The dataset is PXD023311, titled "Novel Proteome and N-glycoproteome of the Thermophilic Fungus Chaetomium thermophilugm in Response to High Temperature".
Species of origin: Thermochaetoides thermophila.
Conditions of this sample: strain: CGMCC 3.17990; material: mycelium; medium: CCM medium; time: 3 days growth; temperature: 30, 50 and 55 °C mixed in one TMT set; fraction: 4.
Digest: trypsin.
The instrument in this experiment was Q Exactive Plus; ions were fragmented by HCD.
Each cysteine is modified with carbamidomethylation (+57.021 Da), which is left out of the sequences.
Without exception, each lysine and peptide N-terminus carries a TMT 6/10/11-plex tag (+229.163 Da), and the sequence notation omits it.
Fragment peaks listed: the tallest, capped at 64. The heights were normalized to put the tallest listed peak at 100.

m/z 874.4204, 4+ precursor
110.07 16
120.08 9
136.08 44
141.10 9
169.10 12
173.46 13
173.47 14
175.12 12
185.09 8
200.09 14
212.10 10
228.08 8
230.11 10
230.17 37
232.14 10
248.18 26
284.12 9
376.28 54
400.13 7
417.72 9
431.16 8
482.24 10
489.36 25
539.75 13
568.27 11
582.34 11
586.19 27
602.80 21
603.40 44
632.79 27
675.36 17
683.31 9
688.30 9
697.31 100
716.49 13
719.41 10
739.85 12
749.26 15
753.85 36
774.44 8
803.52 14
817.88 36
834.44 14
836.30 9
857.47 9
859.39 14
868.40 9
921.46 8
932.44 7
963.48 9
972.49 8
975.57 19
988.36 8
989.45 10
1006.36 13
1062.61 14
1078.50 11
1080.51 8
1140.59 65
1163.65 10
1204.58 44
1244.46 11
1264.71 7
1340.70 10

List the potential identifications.
GPPTHDEN(+0.98)GEEIQTQNISIPADM(+15.99)VGCIIGR
Posterior probability: 99%

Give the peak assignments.
110.07 immonium H | 141.10 int(PA-CO) | 169.10 int(PA) | 175.12 y1 | 212.10 int(QT-H2O) | 230.11 int(QT) | 230.17 cleaved tag | 232.14 y2 | 284.12 int(PAD) | 417.72 b6++ | 431.16 int(PADM(+15.99)) | 482.24 b7++ | 539.75 b8++ | 568.27 b9++ | 582.34 b4 | 602.80 y11++ | 632.79 b10++ | 675.36 y6 | 688.30 b11-H2O++ | 697.31 b11++ | 719.41 b5 | 753.85 b12++ | 817.88 b13++ | 834.44 b6 | 859.39 b14-H2O++ | 868.40 b14++ | 921.46 y8 | 932.44 b15++ | 963.48 b7 | 972.49 y9-CH4SO | 989.45 b16++ | 1078.50 b8 | 1080.51 b18-H2O++ | 1140.59 y11-CH4SO | 1204.58 y11 | 1340.70 y13-CH4SO

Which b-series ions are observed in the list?
b4, b5, b6, b7, b8, b9, b10, b11, b12, b13, b14, b15 and b16.